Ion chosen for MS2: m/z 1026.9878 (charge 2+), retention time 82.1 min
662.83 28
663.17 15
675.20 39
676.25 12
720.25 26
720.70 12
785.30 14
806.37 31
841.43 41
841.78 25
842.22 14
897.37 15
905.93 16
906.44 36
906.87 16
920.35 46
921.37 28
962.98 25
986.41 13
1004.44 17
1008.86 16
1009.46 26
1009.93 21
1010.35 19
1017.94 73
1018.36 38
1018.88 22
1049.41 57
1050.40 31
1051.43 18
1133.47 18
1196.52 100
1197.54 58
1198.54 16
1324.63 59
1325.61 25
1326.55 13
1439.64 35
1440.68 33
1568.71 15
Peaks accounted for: y10 1196.52; precursor-18^2 1017.94; y11 1324.63; y10+i 1197.54; y9 1049.41; y8 920.35; y14^2 841.43; y6 675.20; y12 1439.64; y12+i 1440.68; y9+i 1050.40; y7 806.37; y8+i 921.37; y11^2 662.83; y12^2 720.25; y11+i 1325.61; b9 1133.47; b8 1004.44; y15^2 905.93; y13 1568.71; y13^2 785.30; b8-18 986.41; y6+i 676.25
Top candidate: EIELEDKFENMGAQMLR [high]
Mods: none
Calculated mass: 2051.9656 Da
Mass error: -2.2 ppm
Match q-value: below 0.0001

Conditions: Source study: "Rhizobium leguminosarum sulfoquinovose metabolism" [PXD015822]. The sample was taken from Rhizobium cf. leguminosarum. Whole-cell lysates in SDS buffer, acetone precipitation, urea/thiourea resuspension, TCEP reduction, chloroacetamide alkylation, overnight trypsin digestion, C18 StageTip cleanup; label-free DDA on LTQ Orbitrap Elite. Experimental condition: material: whole cell lysate; treatment: sulfoquinovose. The peptides result from digestion with trypsin. Instrument and fragmentation method: LTQ Orbitrap Elite, CID. Low-resolution MS/MS; allow 0.5 m/z on fragment masses.